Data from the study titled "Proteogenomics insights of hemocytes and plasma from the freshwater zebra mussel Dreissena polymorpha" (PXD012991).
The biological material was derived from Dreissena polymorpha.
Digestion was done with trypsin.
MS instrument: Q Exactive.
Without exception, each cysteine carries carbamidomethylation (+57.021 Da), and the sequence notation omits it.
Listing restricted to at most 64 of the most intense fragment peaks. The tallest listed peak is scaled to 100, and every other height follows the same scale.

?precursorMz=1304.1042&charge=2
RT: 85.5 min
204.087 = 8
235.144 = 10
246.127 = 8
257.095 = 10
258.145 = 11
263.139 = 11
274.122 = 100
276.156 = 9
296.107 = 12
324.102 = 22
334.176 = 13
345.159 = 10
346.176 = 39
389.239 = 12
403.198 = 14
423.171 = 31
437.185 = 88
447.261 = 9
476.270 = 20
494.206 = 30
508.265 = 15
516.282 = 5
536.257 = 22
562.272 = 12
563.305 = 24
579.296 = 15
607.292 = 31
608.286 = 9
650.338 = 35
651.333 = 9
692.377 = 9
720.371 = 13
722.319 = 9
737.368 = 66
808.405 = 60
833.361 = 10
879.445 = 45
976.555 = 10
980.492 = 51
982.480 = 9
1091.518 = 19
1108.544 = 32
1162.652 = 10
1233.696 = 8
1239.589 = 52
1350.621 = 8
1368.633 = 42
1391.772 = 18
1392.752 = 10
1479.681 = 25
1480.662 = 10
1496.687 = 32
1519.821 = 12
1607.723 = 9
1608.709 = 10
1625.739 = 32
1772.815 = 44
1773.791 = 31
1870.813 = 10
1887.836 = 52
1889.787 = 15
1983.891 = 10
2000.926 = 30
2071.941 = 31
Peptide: LCYVALDFEQEMQTAASSSSLEK (0.99)
Theoretical neutral mass: 2606.1880 Da; Matched intensity: 81%; Bond coverage: 20 of 22; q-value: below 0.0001; Measured neutral mass: 2606.194 Da
Peak annotations:
235.144  internal-YV-28
246.127  a2
258.145  y2-18
263.139  internal-YV
274.122  b2
276.156  y2
296.107  internal-CY-28
324.102  internal-CY
334.176  internal-YVA
389.239  y3
423.171  internal-CYV
437.185  b3
447.261  internal-YVAL
476.270  y4
494.206  internal-CYVA
536.257  b4
563.305  y5
579.296  a5
607.292  b5
650.338  y6
692.377  a6
720.371  b6
737.368  y7
808.405  y8
879.445  y9
980.492  y10
982.480  b8
1091.518  y11-17
1108.544  y11
1239.589  b10
1350.621  b11-18
1368.633  b11
1479.681  y14-17
1496.687  y14
1607.723  y15-18
1608.709  y15-17
1625.739  y15
1772.815  y16
1870.813  b16
1887.836  y17
1983.891  y18-17
2000.926  y18
2071.941  y19